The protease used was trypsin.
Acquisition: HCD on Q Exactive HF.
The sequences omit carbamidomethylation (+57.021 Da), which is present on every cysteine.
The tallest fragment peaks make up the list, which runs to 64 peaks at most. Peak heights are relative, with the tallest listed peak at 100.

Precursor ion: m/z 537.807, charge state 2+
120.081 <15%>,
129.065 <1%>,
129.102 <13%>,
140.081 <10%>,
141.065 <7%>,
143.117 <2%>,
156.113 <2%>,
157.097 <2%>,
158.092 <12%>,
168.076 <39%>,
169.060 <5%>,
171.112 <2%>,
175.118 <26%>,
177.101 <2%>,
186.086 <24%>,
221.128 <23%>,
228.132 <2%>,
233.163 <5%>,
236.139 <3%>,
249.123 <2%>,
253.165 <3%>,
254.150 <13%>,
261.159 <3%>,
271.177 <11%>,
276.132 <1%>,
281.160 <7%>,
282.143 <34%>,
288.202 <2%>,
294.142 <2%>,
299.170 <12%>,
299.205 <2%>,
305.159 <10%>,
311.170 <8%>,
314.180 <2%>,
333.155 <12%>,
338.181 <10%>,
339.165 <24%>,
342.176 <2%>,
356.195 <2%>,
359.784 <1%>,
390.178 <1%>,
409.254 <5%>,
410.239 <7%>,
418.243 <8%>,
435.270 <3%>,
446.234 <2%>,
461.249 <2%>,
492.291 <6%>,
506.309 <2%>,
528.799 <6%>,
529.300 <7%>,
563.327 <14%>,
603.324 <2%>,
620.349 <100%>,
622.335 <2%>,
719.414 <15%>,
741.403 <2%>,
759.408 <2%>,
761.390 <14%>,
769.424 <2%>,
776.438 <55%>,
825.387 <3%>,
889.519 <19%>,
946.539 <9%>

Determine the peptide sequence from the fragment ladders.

The neutral mass is 1073.599 Da for the 2+ precursor at m/z 537.807.

y ladder from the C-terminus, baseline water + proton = 19.018:
y1 175.118: +156.100 = R
y2 288.202: +113.084 = L/I
y3 435.270: +147.068 = F
y4 506.309: +71.039 = A
y5 563.327: +57.018 = G
y6 620.349: +57.022 = G
y7 719.414: +99.065 = V
y8 776.438: +57.024 = G
y9 889.519: +113.081 = L/I
y10 946.539: +57.020 = G
From the last y ion to the whole peptide (MH+): 128.07 = Q

b series read N-terminus first; origin at a proton (1.007):
b2 186.086: +185.079 = possibly A + N, or G + Q (order not shown)
b3 299.170: +113.084 = L/I
b4 356.195: +57.025 = G

The matched sequence, QGLGVGGAFIR, has a theoretical mass of 1073.598 Da. The steps do not tell L from I, so the letters chosen there are not shown by the ladders.

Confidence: 99%
Peak annotations:
* 120.081 = imm F
* 129.065 = GA internal
* 129.102 = GV-CO internal
* 143.117 = GL-CO internal
* 157.097 = GV internal
* 158.092 = a(2)+
* 168.076 = b(2)-H2O+
* 169.060 = b(2)-NH3+
* 171.112 = GL internal
* 175.118 = y(1)+
* 186.086 = b(2)+
* 228.132 = GLG internal
* 233.163 = FI-CO internal
* 261.159 = FI internal
* 271.177 = a(3)+
* 276.132 = GAF internal
* 281.160 = b(3)-H2O+
* 282.143 = b(3)-NH3+
* 288.202 = y(2)+
* 299.170 = b(3)+
* 333.155 = GGAF internal
* 338.181 = b(4)-H2O+
* 339.165 = b(4)-NH3+
* 356.195 = b(4)+
* 418.243 = y(3)-NH3+
* 435.270 = y(3)+
* 506.309 = y(4)+
* 528.799 = p-H2O++
* 529.300 = p-H2O++ M+1
* 563.327 = y(5)+
* 603.324 = y(6)-NH3+
* 620.349 = y(6)+
* 719.414 = y(7)+
* 759.408 = y(8)-NH3+
* 776.438 = y(8)+
* 889.519 = y(9)+
* 946.539 = y(10)+